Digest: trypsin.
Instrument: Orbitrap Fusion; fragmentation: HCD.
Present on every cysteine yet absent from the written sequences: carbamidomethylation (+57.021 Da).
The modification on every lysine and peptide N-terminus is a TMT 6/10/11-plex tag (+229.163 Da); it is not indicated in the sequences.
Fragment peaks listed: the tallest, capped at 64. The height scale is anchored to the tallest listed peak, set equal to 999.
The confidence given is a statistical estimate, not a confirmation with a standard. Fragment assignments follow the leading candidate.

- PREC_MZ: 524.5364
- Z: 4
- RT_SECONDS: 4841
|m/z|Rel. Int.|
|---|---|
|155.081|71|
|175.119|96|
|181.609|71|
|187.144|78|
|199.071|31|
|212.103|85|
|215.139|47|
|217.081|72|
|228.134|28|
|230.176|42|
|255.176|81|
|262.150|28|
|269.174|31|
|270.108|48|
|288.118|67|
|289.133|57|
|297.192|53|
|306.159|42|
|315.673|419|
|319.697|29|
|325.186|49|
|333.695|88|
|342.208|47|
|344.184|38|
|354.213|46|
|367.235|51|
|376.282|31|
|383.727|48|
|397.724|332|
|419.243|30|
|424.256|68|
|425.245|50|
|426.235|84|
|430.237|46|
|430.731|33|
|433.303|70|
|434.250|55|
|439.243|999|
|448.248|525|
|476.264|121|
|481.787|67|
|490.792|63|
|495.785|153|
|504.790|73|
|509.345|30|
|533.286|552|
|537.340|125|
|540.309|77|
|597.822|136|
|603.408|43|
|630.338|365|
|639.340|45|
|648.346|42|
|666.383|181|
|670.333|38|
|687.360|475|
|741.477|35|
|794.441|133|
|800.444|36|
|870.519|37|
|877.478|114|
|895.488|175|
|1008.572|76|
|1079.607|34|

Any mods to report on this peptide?
None to report.

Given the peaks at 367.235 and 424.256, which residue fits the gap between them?
Taking the difference yields 57.021, in agreement with glycine (G), residue mass 57.021.

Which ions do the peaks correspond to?
GP internal = 155.081 | y1 = 175.119 | TI-28 internal = 187.144 | DT-18 internal = 199.071 | GPG internal = 212.103 | TI internal = 215.139 | DT internal = 217.081 | GGI internal = 228.134 | b3^2 = 269.174 | ADT-18 internal = 270.108 | ADT internal = 288.118 | y2-17 = 289.133 | y2 = 306.159 | y6^2 = 315.673 | LGPG internal = 325.186 | b4^2 = 333.695 | y7^2 = 344.184 | b1 = 367.235 | b5^2 = 397.724 | y3 = 419.243 | b2 = 424.256 | b6-18^2 = 439.243 | b6^2 = 448.248 | y4 = 476.264 | b7-18^2 = 495.785 | b7^2 = 504.790 | a3 = 509.345 | y5 = 533.286 | b3 = 537.340 | b8^2 = 540.309 | b9^2 = 597.822 | y6 = 630.338 | b10-18^2 = 639.340 | b10^2 = 648.346 | b4 = 666.383 | y7-17 = 670.333 | y7 = 687.360 | b5 = 794.441 | y8 = 800.444 | b6-18 = 877.478 | b6 = 895.488 | b7 = 1008.572 | b8 = 1079.607

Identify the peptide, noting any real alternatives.
HGLEQTIADTLGPGGIMR
Reliability: very high, 99%

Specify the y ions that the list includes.
y1, y2, y3, y4, y5, y6, y7 and y8.

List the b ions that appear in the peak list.
b1, b2, b3, b4, b5, b6, b7, b8, b9 and b10.